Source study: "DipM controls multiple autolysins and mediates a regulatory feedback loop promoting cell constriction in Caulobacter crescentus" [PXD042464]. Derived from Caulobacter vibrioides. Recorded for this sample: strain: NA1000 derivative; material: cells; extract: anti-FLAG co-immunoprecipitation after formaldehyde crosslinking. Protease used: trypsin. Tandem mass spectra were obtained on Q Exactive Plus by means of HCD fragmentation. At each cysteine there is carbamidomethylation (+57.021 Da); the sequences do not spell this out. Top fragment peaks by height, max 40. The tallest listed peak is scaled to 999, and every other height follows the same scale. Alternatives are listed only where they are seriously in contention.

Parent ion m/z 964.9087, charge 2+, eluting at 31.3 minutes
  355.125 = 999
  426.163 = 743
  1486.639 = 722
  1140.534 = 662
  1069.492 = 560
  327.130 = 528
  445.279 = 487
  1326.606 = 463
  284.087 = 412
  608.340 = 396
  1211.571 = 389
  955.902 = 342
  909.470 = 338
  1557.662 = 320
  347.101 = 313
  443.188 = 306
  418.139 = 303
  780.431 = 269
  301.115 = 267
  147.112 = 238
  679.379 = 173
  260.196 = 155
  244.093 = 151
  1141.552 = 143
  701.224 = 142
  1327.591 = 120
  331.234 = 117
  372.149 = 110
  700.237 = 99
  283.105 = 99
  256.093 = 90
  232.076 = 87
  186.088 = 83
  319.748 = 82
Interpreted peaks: y1 (147.112), b2 (186.088), int AC (232.076), int GDA (244.093), y2 (260.196), b3-H2O (283.105), b3-NH3 (284.087), b3 (301.115), y3 (331.234), int ACD (347.101), b4-NH3 (355.125), b4 (372.149), int DAAC (418.139), b5-NH3 (426.163), b5 (443.188), y4 (445.279), y5 (608.340), y6 (679.379), b7-H2O (700.237), b7-NH3 (701.224), y7 (780.431), y8 (909.470), parent-H2O²⁺ (955.902), y9 (1069.492), y10 (1140.534), y11 (1211.571), y12 (1326.606), y13 (1486.639), y14 (1557.662)
Best candidate: QGDAACDAACETAYNALK (99%)
PTMs: only the fixed ones
Bonds covered: 16 of 17
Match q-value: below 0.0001
Observed mass: 1927.803 Da